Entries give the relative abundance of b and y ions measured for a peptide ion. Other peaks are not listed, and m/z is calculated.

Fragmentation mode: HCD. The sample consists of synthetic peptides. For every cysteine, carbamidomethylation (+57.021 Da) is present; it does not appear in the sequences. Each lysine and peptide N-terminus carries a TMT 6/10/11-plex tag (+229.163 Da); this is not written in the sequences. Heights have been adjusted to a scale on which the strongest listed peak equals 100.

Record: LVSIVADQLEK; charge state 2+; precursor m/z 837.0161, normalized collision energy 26
343.254 [70%] b(1) / 376.276 [61%] y(1) / 442.323 [68%] b(2) / 505.318 [30%] y(2) / 529.355 [35%] b(3) / 618.402 [18%] y(3) / 642.439 [55%] b(4) / 741.507 [71%] b(5)
746.461 [100%] y(4) / 812.544 [35%] b(6) / 861.488 [43%] y(5) / 927.571 [89%] b(7) / 932.525 [65%] y(6) / 1031.593 [71%] y(7) / 1055.630 [17%] b(8) / 1144.677 [15%] y(8)
1168.714 [18%] b(9) / 1231.710 [63%] y(9) / 1297.756 [33%] b(10) / 1330.778 [45%] y(10)

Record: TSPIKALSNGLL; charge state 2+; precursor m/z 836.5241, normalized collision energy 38
132.102 [2%] y(1) / 245.186 [3%] y(2) / 331.218 [30%] b(1) / 418.250 [30%] b(2) / 528.845 [45%] b(6)^2 / 585.387 [46%] b(7)^2 / 616.366 [1%] y(6) / 628.387 [13%] b(4)
628.903 [30%] b(8)^2 / 671.419 [2%] y(11)^2 / 685.924 [53%] b(9)^2 / 714.435 [100%] b(10)^2 / 770.977 [48%] b(11)^2 / 985.645 [6%] b(5) / 1044.661 [7%] y(8) / 1056.682 [5%] b(6)
1157.745 [2%] y(9) / 1169.766 [4%] b(7) / 1254.798 [11%] y(10) / 1256.798 [2%] b(8) / 1341.830 [7%] y(11) / 1370.841 [1%] b(9)

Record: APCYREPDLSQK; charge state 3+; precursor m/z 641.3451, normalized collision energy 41
301.207 [100%] b(1) / 376.276 [56%] y(1) / 398.260 [5%] b(2) / 439.231 [35%] b(5)^2 / 458.769 [4%] y(6)^2 / 503.753 [11%] b(6)^2 / 504.334 [28%] y(2) / 552.279 [2%] b(7)^2
558.291 [48%] b(3) / 591.366 [56%] y(3) / 609.792 [68%] b(8)^2 / 666.334 [3%] b(9)^2 / 682.872 [5%] y(9)^2 / 704.450 [62%] y(4) / 709.850 [3%] b(10)^2 / 721.354 [17%] b(4)
762.888 [4%] y(10)^2 / 773.880 [4%] b(11)^2 / 811.414 [42%] y(11)^2 / 819.477 [13%] y(5) / 877.455 [2%] b(5) / 916.530 [45%] y(6) / 1006.498 [2%] b(6) / 1045.573 [8%] y(7)
1218.578 [10%] b(8) / 1331.661 [1%] b(9) / 1418.694 [1%] b(10)

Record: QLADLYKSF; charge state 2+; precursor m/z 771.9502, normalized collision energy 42
358.229 [92%] b(1) / 471.313 [32%] b(2) / 542.350 [24%] b(3) / 610.376 [23%] y(3) / 645.895 [8%] b(7)^2 / 657.377 [100%] b(4) / 770.461 [26%] b(5) / 773.440 [15%] y(4)
886.524 [20%] y(5) / 933.524 [18%] b(6) / 1001.551 [7%] y(6) / 1072.588 [8%] y(7) / 1185.672 [7%] y(8)

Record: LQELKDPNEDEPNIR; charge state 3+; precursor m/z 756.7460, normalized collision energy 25
499.299 [12%] y(4) / 593.366 [100%] b(6)^2 / 628.341 [19%] y(5) / 820.948 [31%] b(10)^2 / 885.470 [19%] b(11)^2 / 1083.506 [38%] y(9)

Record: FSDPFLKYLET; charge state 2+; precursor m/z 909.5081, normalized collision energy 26
377.239 [6%] b(1) / 464.271 [2%] b(2) / 579.298 [100%] b(3) / 647.384 [16%] b(7)^2 / 728.916 [18%] b(8)^2 / 785.458 [39%] b(9)^2 / 823.419 [3%] b(5) / 849.979 [72%] b(10)^2
882.513 [7%] y(5) / 936.503 [7%] b(6) / 995.597 [3%] y(6) / 1239.719 [96%] y(8) / 1354.746 [4%] y(9) / 1441.778 [8%] y(10)

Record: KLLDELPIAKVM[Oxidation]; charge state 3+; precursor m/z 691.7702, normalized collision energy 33
166.053 [4%] y(1) / 265.122 [3%] y(2) / 294.218 [3%] b(1)^2 / 347.212 [1%] y(4)^2 / 350.760 [7%] b(2)^2 / 407.302 [12%] b(3)^2 / 452.280 [26%] y(6)^2 / 464.815 [70%] b(4)^2
508.822 [2%] y(7)^2 / 529.337 [88%] b(5)^2 / 585.879 [100%] b(6)^2 / 587.428 [2%] b(1) / 622.380 [6%] y(3) / 634.405 [14%] b(7)^2 / 690.947 [13%] b(8)^2 / 693.417 [13%] y(4)
700.512 [1%] b(2) / 726.466 [5%] b(9)^2 / 806.501 [4%] y(5) / 813.596 [1%] b(3) / 903.553 [23%] y(6) / 928.623 [5%] b(4) / 1016.638 [2%] y(7) / 1057.666 [8%] b(5)
1145.680 [4%] y(8) / 1170.750 [10%] b(6)

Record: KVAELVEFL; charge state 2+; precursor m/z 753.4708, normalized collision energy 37
132.102 [6%] y(1) / 279.170 [14%] y(2) / 443.792 [81%] b(4)^2 / 500.334 [100%] b(5)^2 / 549.868 [66%] b(6)^2 / 587.428 [6%] b(1) / 614.389 [86%] b(7)^2 / 686.497 [3%] b(2)
687.924 [8%] b(8)^2 / 757.534 [3%] b(3) / 886.576 [11%] b(4) / 999.660 [10%] b(5) / 1098.729 [6%] b(6) / 1227.771 [6%] b(7)

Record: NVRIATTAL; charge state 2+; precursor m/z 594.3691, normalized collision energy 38
132.102 [41%] y(1) / 203.139 [47%] y(2) / 304.187 [9%] y(3) / 344.213 [28%] b(1) / 356.737 [6%] b(4)^2 / 392.256 [21%] b(5)^2 / 405.234 [3%] y(4) / 442.779 [31%] b(6)^2
443.282 [26%] b(2) / 493.303 [98%] b(7)^2 / 528.822 [100%] b(8)^2 / 599.383 [8%] b(3) / 745.457 [7%] y(7) / 783.504 [7%] b(5) / 844.525 [16%] y(8) / 884.552 [8%] b(6)
985.599 [12%] b(7) / 1056.636 [9%] b(8)

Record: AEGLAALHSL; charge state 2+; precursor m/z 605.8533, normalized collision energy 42
110.071 [100%] H immonium / 132.102 [2%] y(1) / 219.134 [2%] y(2) / 301.207 [6%] b(1) / 356.193 [10%] y(3) / 430.250 [7%] b(2) / 487.271 [11%] b(3) / 540.314 [2%] y(5)
600.355 [27%] b(4) / 671.393 [56%] b(5) / 742.430 [63%] b(6) / 855.514 [15%] b(7)

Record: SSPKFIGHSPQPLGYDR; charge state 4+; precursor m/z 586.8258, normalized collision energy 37
175.119 [30%] y(1) / 317.202 [3%] b(1) / 360.687 [11%] y(6)^2 / 404.234 [4%] b(2) / 429.776 [11%] b(4)^2 / 438.264 [9%] b(8)^3 / 467.275 [23%] b(9)^3 / 473.243 [7%] y(8)^2
499.626 [18%] b(10)^3 / 503.310 [21%] b(5)^2 / 510.231 [16%] y(4) / 542.312 [11%] b(11)^3 / 559.852 [20%] b(6)^2 / 588.363 [88%] b(7)^2 / 623.315 [13%] y(5) / 656.893 [30%] b(8)^2
700.409 [35%] b(9)^2 / 720.367 [100%] y(6) / 812.964 [4%] b(11)^2 / 848.426 [4%] y(7) / 945.479 [16%] y(8) / 1032.511 [4%] y(9)

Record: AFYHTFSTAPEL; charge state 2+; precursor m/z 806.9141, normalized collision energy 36
261.145 [9%] y(2) / 301.207 [14%] b(1) / 358.197 [97%] y(3) / 448.276 [38%] b(2) / 498.761 [38%] b(6)^2 / 542.277 [25%] b(7)^2 / 592.801 [8%] b(8)^2 / 611.339 [100%] b(3)
628.319 [7%] b(9)^2 / 748.398 [55%] b(4) / 849.446 [34%] b(5) / 996.514 [20%] b(6) / 1083.546 [13%] b(7) / 1184.594 [9%] b(8) / 1255.631 [5%] b(9)